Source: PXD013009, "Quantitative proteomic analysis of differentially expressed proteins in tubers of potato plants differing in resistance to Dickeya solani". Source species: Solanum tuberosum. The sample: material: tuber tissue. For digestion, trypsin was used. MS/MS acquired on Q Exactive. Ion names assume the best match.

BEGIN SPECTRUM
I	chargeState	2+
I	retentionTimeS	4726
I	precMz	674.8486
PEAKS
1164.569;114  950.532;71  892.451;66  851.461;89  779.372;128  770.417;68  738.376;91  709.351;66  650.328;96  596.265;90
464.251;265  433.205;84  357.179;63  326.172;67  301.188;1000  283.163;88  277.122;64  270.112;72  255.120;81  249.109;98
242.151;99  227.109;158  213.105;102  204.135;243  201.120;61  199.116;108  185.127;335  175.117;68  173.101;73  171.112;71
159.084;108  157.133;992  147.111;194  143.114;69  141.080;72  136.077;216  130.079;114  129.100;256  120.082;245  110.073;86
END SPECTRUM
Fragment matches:
147.111	y_1+ +K
204.135	y_2+ +G
301.188	y_3+ +P
464.251	y_4+ +Y
650.328	y_5+ +W
779.372	y_6+ +E
892.451	y_7+ +I
1164.569	y_10+ +GTN
185.127	b_2+ +AI
242.151	b_3+ +G
157.133	a_2+
171.112	internal IG
357.179	internal NIE
136.077	immonium Y
Proposed sequence: AIGTNIEWYPGK (confident, 99%)
Precursor mass error: +0.3 ppm
Bond coverage: 9 of 11
Precursor neutral mass: 1347.683 Da